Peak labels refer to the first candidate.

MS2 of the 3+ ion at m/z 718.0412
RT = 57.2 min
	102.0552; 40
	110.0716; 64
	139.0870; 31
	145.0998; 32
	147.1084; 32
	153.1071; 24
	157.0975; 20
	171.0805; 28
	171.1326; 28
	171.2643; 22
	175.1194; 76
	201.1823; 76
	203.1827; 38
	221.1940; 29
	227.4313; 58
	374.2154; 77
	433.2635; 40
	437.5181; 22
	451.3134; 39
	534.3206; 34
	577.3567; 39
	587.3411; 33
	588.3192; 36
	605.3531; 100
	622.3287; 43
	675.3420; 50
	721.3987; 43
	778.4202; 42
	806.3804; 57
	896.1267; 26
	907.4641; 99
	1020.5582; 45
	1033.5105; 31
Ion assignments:
* 102.0552 = imm(E)
* 157.0975 = int(VG)
* 175.1194 = y_1
* 374.2154 = y_3
* 588.3192 = y_5
* 622.3287 = b_3
* 675.3420 = y_6
* 721.3987 = b_4
* 778.4202 = b_5
* 806.3804 = y_7
* 907.4641 = b_6
* 1020.5582 = b_7
* 1033.5105 = y_9
Candidate sequences:
- [+304.2054]-ESTVGEIVNLMSVDAQR, probability 0.99
Modified residues: an iTRAQ 8-plex tag on the N-terminus
Calculated monoisotopic mass: 2151.1148 Da
Precursor error: -6.1 ppm
Bonds covered: 11 of 16
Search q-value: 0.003
Stretches of unproven order: E1-T3, N9-L10, V13-D14, A15-Q16

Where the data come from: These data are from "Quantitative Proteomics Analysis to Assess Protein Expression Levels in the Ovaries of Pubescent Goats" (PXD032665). Source species: Capra hircus. The peptides come from proteins digested with trypsin. Instrument used: Q Exactive HF.